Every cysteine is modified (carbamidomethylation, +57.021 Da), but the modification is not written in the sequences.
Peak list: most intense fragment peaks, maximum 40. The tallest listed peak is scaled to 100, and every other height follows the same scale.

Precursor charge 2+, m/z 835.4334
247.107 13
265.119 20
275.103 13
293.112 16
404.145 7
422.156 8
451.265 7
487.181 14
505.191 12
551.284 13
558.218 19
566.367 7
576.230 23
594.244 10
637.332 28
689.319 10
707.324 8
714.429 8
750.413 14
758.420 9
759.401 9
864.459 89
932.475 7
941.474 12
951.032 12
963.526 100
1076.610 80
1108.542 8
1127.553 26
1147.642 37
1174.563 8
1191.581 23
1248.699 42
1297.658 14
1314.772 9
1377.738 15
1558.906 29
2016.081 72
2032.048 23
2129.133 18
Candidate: EYETALVNLGELYR, probability 90%
Modified residues: none | Elemental formula: C75H116N18O25 | Error: +9.8 ppm | Share of listed intensity explained: 60% | Bonds covered: 9 of 13 | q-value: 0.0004 | Organism: Sordaria macrospora | Measured neutral mass: 1668.852 Da | Stretches of unproven order: E1-Y2, G10-E11, L12-R14
Ion assignments:
247.107 13 ?
265.119 20 a2
275.103 13 b2-H2O
293.112 16 b2
404.145 7 b3-H2O
422.156 8 b3
451.265 7 y3
487.181 14 ?
505.191 12 b4-H2O
551.284 13 ?
558.218 19 ?
566.367 7 ?
576.230 23 b5-H2O
594.244 10 b5
637.332 28 y5
689.319 10 b6-H2O
707.324 8 b6
714.429 8 ?
750.413 14 y6
758.420 9 ?
759.401 9 ?
864.459 89 y7
932.475 7 ?
941.474 12 ?
951.032 12 ?
963.526 100 y8
1076.610 80 y9
1108.542 8 ?
1127.553 26 ?
1147.642 37 y10
1174.563 8 ?
1191.581 23 ?
1248.699 42 y11
1297.658 14 ?
1314.772 9 ?
1377.738 15 y12
1558.906 29 ?
2016.081 72 ?
2032.048 23 ?
2129.133 18 ?

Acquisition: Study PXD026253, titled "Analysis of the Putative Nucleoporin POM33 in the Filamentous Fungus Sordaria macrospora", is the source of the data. The biological source of the sample is Sordaria macrospora. Mycelium grown 3 d in liquid BMM; anti-TagRFP-T immunoprecipitation on Protein G Dynabeads; SDS-PAGE, lanes cut into 4 pieces, tryptic in-gel digestion, C18 StageTips; nanoLC C18 94 min gradient, Q Exactive HF, top10 HCD DDA; MaxQuant LFQ. The protease used was trypsin. The instrument was Q Exactive HF. Processing: isotope clusters collapsed and converted to charge 1; other peaks left as measured.